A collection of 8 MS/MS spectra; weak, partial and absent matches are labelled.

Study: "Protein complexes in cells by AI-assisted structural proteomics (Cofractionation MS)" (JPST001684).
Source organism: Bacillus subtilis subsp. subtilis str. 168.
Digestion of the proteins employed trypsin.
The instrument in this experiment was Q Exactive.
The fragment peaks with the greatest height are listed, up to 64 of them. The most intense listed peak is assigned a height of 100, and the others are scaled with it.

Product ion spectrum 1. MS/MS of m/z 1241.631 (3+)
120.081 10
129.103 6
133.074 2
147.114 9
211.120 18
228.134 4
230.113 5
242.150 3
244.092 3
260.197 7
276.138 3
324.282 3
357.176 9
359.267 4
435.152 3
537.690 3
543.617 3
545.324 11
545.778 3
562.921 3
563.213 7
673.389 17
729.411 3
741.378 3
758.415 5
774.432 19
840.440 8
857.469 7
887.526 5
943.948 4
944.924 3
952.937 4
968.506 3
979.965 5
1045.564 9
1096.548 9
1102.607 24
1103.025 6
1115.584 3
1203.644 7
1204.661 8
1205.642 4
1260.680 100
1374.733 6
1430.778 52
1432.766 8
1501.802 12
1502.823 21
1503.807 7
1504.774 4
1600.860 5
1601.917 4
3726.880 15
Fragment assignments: 147.11: y1 +K, 260.20: y2 +L, 359.27: y3 +V, 545.32: y5 +GE, 673.39: y7 +GA, 774.43: y8 +T, 887.53: y9 +I, 1102.61: y12 +GGT, 1203.64: y13 +T, 1260.68: y14 +G, 1430.78: y16 +GI, 1501.80: y17 +A, 1600.86: y18 +V, 230.11: b2 +QT, 758.42: b7, 857.47: b8 +V, 952.94: b17²⁺, 129.10: y1-H2O, 741.38: b7-NH3, 840.44: b8-NH3, 968.51: b9-H2O, 1096.55: b10-H2O, 943.95: b17-H2O²⁺, 979.97: b18-NH3²⁺, 1103.03: b20-NH3²⁺, 228.13: internal-VAG, 242.15: internal-QL, 244.09: internal-DQ, 357.18: internal-VEQ, 435.15: internal-FGDD, 120.08: imm(F)
Possible identities:
1. QTTGKEIVEQFGDDQLDAFVAGIGTGGTITGAGEVLK: highly likely, 90%
Modifications: none
Monoisotopic mass: 3721.8687 Da
Bonds covered: 17 of 36
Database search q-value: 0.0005
Protein's organism: Bacillus subtilis

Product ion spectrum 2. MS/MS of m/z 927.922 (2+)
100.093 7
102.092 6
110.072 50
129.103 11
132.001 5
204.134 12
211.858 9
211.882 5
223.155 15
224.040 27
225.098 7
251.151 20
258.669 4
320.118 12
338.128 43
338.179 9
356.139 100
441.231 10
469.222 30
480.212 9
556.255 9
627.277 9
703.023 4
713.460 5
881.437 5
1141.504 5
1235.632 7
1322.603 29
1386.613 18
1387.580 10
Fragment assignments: 204.13: y2 +GK, 480.21: y4 +M(ox)E, 627.28: y5 +F, 1141.50: y11, 1386.61: y14 +STG, 356.14: b3 +MSH, 469.22: b4 +I, 556.26: b5 +S, 129.10: y1-H2O, 338.13: b3-H2O, 441.23: a4, 223.16: internal-HI-CO, 225.10: internal-SH, 251.15: internal-HI, 110.07: imm(H)
Possible identities:
1. MSHISTGGGASLEFM(ox)EGK: highly likely, 90%
Modifications: oxidation on M15
Monoisotopic mass: 1853.8288 Da
Bonds covered: 7 of 17
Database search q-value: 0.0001
Protein's organism: Bacillus subtilis

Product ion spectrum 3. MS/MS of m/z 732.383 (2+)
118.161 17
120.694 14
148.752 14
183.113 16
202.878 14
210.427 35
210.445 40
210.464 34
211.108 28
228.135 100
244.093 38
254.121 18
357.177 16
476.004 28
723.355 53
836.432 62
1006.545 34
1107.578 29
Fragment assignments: 723.36: y7, 836.43: y8 +L, 1006.55: y10 +GI, 1107.58: y11 +T, 228.14: b2 +LN, 357.18: b3 +E, 211.11: b2-NH3, 244.09: internal-NE
Possible identities:
1. LNETGILTGDTTTK: highly likely, 90%
Modifications: none
Monoisotopic mass: 1462.7515 Da
Bonds covered: 5 of 13
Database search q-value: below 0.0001
Protein's organism: Bacillus subtilis

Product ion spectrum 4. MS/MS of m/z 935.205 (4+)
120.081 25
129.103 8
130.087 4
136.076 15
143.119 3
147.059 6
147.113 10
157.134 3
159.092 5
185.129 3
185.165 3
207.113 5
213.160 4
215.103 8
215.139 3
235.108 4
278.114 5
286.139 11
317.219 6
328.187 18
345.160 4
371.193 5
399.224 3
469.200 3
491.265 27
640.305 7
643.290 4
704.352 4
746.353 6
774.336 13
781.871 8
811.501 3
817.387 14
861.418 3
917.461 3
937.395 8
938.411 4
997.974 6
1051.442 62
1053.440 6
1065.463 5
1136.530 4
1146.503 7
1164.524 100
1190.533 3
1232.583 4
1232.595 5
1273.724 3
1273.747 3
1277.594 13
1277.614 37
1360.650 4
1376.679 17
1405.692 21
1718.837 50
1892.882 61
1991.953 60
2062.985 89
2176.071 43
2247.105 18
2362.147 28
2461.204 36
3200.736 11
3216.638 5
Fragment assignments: 147.11: y1 +K, 317.22: y3 +GL, 491.27: y4 +C[+71.0371], 817.39: y7 +NPD, 1718.84: y14, 1892.88: y15 +C[+71.0371], 1991.95: y16 +V, 2062.99: y17 +A, 2176.07: y18 +L, 2247.11: y19 +A, 2362.15: y20 +D, 2461.20: y21 +V, 643.29: b6, 774.34: b7 +M, 937.40: b8 +Y, 1051.44: b9 +N, 1164.52: b10 +I, 1277.61: b11 +I, 1376.68: b12 +V, 129.10: y1-H2O, 130.09: y1-NH3, 1232.58: y10-NH3, 1136.53: a10, 157.13: internal-AL-CO, 185.13: internal-AL, 185.17: internal-IV-CO, 213.16: internal-IV, 215.10: internal-VD, 278.11: internal-YN, 286.14: internal-PST, 328.19: internal-IVD, 345.16: internal-AVC[+71.0371], 371.19: internal-DALA, 399.22: internal-IVDA, 120.08: imm(F), 136.08: imm(Y), 159.09: imm(W)
Possible identities:
1. VPSTEEMYNIIVDALAVC[+71.0371]PTDRFWVNPDC[+71.0371]GLK: highly likely, 90%
Protein's organism: Bacillus subtilis

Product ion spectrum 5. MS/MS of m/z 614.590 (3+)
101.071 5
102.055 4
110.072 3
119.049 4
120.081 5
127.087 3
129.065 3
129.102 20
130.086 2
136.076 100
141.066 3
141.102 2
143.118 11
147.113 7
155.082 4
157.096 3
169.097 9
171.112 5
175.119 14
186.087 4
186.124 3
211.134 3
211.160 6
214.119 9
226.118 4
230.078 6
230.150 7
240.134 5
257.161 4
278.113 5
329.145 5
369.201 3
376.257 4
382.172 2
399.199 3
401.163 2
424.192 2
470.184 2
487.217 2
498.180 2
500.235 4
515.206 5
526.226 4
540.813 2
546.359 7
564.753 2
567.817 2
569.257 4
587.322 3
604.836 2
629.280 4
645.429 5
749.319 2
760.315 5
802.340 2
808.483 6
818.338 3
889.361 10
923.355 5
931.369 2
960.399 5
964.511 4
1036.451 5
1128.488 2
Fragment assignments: 175.12: y1 +R, 369.20: y3 +GH, 500.24: y4 +M, 629.28: y5 +E, 760.32: y6 +M, 889.36: y7 +E, 960.40: y8 +A, 1128.49: y10 +PA, 564.75: y10²⁺, 278.11: b3 +GGY, 127.09: internal-GP-CO, 141.10: internal-PA-CO, 155.08: internal-GP, 169.10: internal-PA, 226.12: internal-GPA, 240.13: internal-PAA, 102.06: imm(E), 110.07: imm(H), 136.08: imm(Y)
Possible identities:
1. GGYYSEGPAAEMEMGHR: almost certain, 99%
Modifications: none
Monoisotopic mass: 1840.7509 Da
Bonds covered: 9 of 16
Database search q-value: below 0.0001
Protein's organism: Bacillus subtilis

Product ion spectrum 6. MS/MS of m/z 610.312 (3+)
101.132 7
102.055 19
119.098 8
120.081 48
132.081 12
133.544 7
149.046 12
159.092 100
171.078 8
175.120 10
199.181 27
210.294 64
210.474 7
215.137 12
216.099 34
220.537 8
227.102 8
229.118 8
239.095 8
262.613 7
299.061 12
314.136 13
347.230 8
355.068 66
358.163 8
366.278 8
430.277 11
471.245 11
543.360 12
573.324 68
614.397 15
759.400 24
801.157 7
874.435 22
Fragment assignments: 347.23: y3 +SIK, 573.32: y5 +PE, 759.40: y6 +W, 874.44: y7 +D, 471.25: b4, 199.18: a2, 314.14: internal-PES, 358.16: internal-LED, 102.06: imm(E), 159.09: imm(W)
Possible identities:
1. LLEDLEELDWPESIK: highly likely, 90%
Modifications: none
Monoisotopic mass: 1827.9142 Da
Bonds covered: 5 of 14
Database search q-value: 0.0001
Protein's organism: Bacillus subtilis

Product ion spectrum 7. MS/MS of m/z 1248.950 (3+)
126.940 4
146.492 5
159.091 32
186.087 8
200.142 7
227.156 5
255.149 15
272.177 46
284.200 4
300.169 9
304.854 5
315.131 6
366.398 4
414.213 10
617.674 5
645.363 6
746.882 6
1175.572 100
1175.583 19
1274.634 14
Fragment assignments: 645.36: y6, 1175.58: y12, 1274.63: y13 +V, 300.17: b2 +WI, 414.21: b3 +N, 272.18: a2, 186.09: internal-NA, 315.13: internal-NAE, 159.09: imm(W)
Possible identities:
1. WINAEEVTENNIAELTSGTDGIIVPGGFGDRGVEGK: about even, 60%

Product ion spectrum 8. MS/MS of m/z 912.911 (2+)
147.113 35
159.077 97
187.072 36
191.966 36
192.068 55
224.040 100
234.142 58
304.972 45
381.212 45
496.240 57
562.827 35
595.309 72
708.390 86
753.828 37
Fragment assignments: 147.11: y1 +K, 234.14: y2 +S, 381.21: y3 +F, 496.24: y4 +D, 595.31: y5 +V, 708.39: y6 +I, 159.08: b2 +TG, 187.07: internal-GE
Possible identities:
1. TGEGDGDDEQIIVDFSK: highly likely, 90%
Modifications: none
Monoisotopic mass: 1823.8061 Da
Bonds covered: 7 of 16
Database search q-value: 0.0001
Protein's organism: Bacillus subtilis